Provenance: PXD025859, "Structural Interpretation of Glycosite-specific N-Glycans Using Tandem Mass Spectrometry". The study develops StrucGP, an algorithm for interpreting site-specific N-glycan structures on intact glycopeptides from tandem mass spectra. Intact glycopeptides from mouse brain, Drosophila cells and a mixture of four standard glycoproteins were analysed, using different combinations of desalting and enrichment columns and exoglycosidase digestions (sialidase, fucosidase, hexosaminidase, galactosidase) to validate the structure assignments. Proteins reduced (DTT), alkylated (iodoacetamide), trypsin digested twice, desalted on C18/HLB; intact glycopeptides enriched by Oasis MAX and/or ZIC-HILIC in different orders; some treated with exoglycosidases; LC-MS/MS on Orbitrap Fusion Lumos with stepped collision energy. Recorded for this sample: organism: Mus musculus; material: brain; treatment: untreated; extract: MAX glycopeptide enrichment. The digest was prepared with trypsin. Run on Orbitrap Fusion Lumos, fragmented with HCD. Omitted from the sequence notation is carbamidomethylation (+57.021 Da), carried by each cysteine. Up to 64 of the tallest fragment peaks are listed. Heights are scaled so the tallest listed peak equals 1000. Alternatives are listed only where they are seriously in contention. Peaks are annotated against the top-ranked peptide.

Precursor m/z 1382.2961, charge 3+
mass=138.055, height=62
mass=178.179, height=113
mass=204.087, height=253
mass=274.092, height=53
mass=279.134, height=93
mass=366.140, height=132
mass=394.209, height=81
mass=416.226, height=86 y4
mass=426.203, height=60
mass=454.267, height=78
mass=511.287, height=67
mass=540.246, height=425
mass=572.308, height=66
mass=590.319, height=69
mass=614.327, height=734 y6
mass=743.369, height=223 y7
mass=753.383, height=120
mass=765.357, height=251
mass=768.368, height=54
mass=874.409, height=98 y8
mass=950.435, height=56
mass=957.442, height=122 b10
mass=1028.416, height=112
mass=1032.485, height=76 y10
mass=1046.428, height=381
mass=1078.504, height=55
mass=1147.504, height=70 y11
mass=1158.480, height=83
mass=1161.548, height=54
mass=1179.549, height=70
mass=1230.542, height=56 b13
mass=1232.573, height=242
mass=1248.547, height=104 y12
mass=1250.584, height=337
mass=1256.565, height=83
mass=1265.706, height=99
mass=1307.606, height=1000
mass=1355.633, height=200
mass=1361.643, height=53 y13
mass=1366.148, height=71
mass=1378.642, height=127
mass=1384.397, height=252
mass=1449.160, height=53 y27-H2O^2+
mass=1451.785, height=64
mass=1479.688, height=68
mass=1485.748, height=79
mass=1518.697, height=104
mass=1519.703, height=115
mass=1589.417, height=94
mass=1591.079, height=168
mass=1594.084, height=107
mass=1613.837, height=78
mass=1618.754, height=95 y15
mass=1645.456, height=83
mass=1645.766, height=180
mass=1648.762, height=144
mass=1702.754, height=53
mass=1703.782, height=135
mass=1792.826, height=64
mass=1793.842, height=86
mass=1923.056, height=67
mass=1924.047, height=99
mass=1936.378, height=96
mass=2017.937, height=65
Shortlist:
1. DVAGASWGNVSGEEEEEEDGPAVLVEQLTDSAMEPTGPSR (fairly confident)
Share of listed intensity explained: 20%; Bond coverage: 11 of 39; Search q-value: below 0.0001; From protein: Guanine nucleotide-binding protein-like 1 (Gnl1, P36916); Position in protein: 314-353; Precursor neutral mass: 4143.866 Da; Stretches of unproven order: D1-V10, S11-E13, E14-V25, E26-Q27, S31-A32, P35-T36, G37-R40